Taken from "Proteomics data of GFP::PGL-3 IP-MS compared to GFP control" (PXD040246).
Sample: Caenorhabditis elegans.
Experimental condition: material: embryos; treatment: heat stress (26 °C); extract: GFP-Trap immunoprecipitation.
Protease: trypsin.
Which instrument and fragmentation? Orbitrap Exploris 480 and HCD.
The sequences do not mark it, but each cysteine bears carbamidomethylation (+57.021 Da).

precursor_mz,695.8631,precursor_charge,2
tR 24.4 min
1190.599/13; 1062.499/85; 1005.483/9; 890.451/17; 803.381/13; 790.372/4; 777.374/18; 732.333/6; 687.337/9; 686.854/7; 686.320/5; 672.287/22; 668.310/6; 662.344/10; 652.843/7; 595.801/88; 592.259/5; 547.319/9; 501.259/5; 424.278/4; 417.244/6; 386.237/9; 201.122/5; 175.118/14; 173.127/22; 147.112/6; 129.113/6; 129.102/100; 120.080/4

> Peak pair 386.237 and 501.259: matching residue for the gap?
The spacing of 115.022 matches aspartate (D), whose residue mass is 115.027.

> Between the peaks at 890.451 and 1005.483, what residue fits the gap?
The spacing comes out at 115.032. That corresponds to aspartate (D), residue mass 115.027.

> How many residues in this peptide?
Length: 13 residues.

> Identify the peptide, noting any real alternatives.
- SLKGDLDDTVTAR | secure, 99%

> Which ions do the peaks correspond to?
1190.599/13 y11+; 1062.499/85 y10+; 1005.483/9 y9+; 890.451/17 y8+; 803.381/13 none; 790.372/4 none; 777.374/18 y7+; 732.333/6 none; 687.337/9 precursor-NH3++; 686.854/7 precursor-H2O++; 686.320/5 none; 672.287/22 none; 668.310/6 none; 662.344/10 y6+; 652.843/7 none; 595.801/88 y11++; 592.259/5 none; 547.319/9 y5+; 501.259/5 b5+; 424.278/4 none; 417.244/6 none; 386.237/9 b4+; 201.122/5 b2+; 175.118/14 y1+; 173.127/22 a2+; 147.112/6 none; 129.113/6 immonium R; 129.102/100 none; 120.080/4 none